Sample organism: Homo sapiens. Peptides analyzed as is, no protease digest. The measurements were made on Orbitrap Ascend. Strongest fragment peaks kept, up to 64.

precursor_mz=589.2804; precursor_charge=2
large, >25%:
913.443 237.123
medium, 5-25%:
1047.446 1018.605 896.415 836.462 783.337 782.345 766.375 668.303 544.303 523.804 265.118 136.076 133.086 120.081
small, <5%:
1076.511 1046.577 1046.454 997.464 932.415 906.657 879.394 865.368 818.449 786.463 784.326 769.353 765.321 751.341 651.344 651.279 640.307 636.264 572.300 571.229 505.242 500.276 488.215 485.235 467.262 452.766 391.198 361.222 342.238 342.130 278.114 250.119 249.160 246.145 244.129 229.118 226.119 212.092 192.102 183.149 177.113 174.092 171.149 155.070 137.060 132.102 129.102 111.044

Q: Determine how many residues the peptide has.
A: Its length is 9 residues.

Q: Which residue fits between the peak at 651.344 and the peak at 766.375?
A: With a residue mass of 115.027, aspartate (D) matches the gap of 115.031.

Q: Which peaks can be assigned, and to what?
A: 237.123 is a2, 913.443 is y7, 136.076 is imm(Y), 896.415 is y7-NH3, 265.118 is b2, 766.375 is y6, 120.081 is imm(F), 505.242 is y4-H2O, 932.415 is b7, 132.102 is y1, 229.118 is y2-NH3, 769.353 is b6, 1076.511 is y8, 651.344 is y5, 1046.454 is b8, 246.145 is y2, 391.198 is y3-H2O, 751.341 is b6-H2O, 278.114 is internal NY, 250.119 is internal NY-CO, 244.129 is internal DK

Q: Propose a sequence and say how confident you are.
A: TYFDKNYNL, confident

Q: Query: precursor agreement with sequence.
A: Calculated m/z 589.2798 implies an error of +0.9 ppm.

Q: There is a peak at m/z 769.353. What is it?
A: m/z 769.353 represents b6, namely the first 6 residues (TYFDKN), charge 1+.

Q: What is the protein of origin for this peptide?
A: Dedicator of cytokinesis protein 7 (DOCK7, Q96N67), residues 1930 to 1938.

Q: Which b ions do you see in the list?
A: b2, b6, b7 and b8.